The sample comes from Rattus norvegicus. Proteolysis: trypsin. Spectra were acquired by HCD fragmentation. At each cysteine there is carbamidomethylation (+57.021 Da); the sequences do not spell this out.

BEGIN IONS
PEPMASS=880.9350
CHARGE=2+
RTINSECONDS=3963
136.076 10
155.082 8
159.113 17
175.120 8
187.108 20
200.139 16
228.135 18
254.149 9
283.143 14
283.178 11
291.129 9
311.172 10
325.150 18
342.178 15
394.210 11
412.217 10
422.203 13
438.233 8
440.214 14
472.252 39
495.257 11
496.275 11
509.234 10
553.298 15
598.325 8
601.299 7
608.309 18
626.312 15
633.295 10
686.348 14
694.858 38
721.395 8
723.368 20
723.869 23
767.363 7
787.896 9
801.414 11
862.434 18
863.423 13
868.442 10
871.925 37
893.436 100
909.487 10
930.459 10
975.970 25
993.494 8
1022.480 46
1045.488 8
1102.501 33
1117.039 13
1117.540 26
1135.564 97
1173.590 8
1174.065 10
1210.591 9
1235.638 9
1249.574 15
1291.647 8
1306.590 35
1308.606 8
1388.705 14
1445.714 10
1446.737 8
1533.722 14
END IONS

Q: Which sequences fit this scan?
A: SVEGPGVLEPSLEEYR, probability 99%

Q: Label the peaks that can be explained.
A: 893.436 -> y7 | 1135.564 -> y9 | 1022.480 -> y8 | 694.858 -> y12 2+ | 723.869 -> y13 2+ iso1 | 187.108 -> b2 | 723.368 -> y13 2+ | 608.309 -> b7-H2O | 159.113 -> a2 | 626.312 -> b7 | 686.348 -> y12-NH3 2+ | 1388.705 -> y12 | 496.275 -> int. PGVLE | 311.172 -> int. GPGV | 136.076 -> imm. Y | 509.234 -> b6-H2O | 868.442 -> b9 | 787.896 -> y14 2+ | 254.149 -> int. PGV | 1291.647 -> y11 | 155.082 -> int. GP | 721.395 -> b8-H2O | 175.120 -> y1

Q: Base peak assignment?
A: The ion y7 gives the peak at m/z 893.436; it corresponds to the last 7 residues (PSLEEYR), charge 1+.